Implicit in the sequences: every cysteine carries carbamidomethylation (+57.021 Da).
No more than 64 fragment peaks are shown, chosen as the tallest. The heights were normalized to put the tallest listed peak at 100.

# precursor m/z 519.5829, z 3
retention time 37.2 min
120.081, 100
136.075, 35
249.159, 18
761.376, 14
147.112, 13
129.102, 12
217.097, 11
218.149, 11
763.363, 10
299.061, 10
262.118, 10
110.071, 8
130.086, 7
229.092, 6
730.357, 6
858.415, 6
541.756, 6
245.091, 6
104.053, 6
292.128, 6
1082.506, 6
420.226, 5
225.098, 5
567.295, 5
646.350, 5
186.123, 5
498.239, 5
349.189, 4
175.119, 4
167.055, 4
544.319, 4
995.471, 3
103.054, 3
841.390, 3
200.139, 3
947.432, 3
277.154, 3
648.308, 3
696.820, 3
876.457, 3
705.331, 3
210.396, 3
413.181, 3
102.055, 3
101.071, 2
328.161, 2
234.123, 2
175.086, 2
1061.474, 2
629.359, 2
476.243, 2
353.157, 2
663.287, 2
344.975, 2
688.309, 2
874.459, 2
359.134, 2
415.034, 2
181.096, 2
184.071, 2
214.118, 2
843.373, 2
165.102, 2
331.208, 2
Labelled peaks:
147.11,y1 +K
218.15,y2 +A
349.19,y3 +M
420.23,y4 +A
567.30,y5 +F
730.36,y6 +Y
858.42,y7 +Q
995.47,y8 +H
498.24,y8^2+
1082.51,y9 +S
541.76,y9^2+
648.31,y11^2+ +NV
705.33,y12^2+ +N
262.12,b2 +FN
129.10,y1-18
130.09,y1-17
200.14,y2-18
841.39,y7-17
245.09,b2-17
359.13,b3-17
234.12,a2
186.12,internal NV-28
214.12,internal NV
225.10,internal SH
229.09,internal NN
292.13,internal QY
328.16,internal NNV
353.16,internal SHQ
101.07,Q immonium
104.05,M immonium
110.07,H immonium
120.08,F immonium
136.08,Y immonium
Sequence: FNNVSHQYFAMAK, 99%
Formula: C71H101N19O19S | Calculated monoisotopic mass: 1555.7242 Da | Precursor error: +1.7 ppm | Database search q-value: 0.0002 | Protein: Uncharacterized protein LOC116287357 (LOC116287357, A0A6P8H0D8) | Residues: 733-745 | Measured neutral mass: 1555.727 Da

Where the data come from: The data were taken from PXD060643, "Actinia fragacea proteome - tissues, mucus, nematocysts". The sample comes from Actinia fragacea. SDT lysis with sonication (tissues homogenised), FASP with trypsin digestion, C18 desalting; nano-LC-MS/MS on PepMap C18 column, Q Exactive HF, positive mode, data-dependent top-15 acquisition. The digestion used trypsin. The instrument used was Q Exactive HF.